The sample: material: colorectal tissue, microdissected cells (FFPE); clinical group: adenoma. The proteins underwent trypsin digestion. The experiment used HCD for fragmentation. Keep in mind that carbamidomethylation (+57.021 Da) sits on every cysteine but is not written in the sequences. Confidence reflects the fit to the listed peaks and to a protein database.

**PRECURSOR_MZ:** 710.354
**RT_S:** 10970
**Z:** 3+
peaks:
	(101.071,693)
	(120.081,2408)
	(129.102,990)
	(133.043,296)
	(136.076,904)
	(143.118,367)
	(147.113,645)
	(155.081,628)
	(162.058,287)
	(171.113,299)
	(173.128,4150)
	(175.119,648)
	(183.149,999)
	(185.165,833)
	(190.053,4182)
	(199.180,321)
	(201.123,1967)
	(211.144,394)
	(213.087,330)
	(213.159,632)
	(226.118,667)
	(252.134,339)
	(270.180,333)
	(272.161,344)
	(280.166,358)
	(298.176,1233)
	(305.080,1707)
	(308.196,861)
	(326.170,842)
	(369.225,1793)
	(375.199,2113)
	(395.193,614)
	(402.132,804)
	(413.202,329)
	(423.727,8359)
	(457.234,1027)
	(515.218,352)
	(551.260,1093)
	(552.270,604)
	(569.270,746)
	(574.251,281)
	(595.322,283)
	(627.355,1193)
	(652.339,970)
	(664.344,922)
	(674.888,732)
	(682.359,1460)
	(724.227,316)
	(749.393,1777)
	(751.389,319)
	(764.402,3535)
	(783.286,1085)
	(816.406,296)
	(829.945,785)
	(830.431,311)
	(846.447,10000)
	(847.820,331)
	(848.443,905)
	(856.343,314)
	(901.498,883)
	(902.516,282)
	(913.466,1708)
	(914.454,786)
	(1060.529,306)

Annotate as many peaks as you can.
175.119 [y1], 369.225 [y3], 595.322 [y5], 652.339 [y6], 749.393 [y7], 375.199 [y7²⁺], 846.447 [y8], 423.727 [y8²⁺], 764.402 [y14²⁺], 190.053 [b1], 305.080 [b2], 402.132 [b3], 515.218 [b4], 162.058 [a1], 155.081 [int(PG)], 173.128 [int(LS-CO)], 183.149 [int(PL-CO)], 201.123 [int(LS)], 211.144 [int(PL)], 213.087 [int(DP)], 252.134 [int(PPG)], 280.166 [int(PLS-H2O)], 298.176 [int(PLS)], 308.196 [int(PPL)], 326.170 [int(DPL)], 413.202 [int(DPLS)], 682.359 [int(PPLCTL)], 133.043 [immonium C(cam)]

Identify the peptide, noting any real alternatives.
(+42.01)-M(+15.99)DPLSPPLCTLPPGPEPPR (confidence 99%)

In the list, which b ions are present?
b1, b2, b3 and b4.